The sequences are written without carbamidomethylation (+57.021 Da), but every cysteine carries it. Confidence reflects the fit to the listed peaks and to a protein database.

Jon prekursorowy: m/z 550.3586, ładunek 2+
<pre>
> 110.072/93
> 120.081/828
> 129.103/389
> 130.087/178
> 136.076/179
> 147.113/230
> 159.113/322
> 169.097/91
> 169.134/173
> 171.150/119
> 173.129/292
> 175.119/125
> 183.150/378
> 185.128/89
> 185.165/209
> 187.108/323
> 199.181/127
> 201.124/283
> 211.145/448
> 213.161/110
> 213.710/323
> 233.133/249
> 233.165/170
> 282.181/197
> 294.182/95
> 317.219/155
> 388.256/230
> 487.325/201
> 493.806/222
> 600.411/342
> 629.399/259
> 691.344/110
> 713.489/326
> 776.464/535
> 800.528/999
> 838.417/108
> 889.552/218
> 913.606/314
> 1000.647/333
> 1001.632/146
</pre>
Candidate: VSISLLVAGLK - almost certain
Modifications: none
Monoisotopic mass: 1098.7012 Da
Mass error: +1.3 ppm
Residues whose order the peaks leave open: G9-L10
Labelled peaks:
129.10 → y1-H2O+
130.09 → y1-NH3+
147.11 → y1+
159.11 → a2+
169.10 → b2-H2O+
173.13 → internal SI-CO
185.17 → internal LV-CO
187.11 → b2+
201.12 → internal SI
213.16 → internal LV
282.18 → b3-H2O+
317.22 → y3+
388.26 → y4+
487.33 → y5+
600.41 → y6+
713.49 → y7+
800.53 → y8+
913.61 → y9+
1000.65 → y10+

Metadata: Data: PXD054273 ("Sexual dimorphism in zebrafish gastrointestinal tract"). Source species: Danio rerio. Experimental condition: material: gastrointestinal tract. The proteins underwent trypsin digestion. The mass spectrometer used was Q Exactive HF, with HCD as the fragmentation method.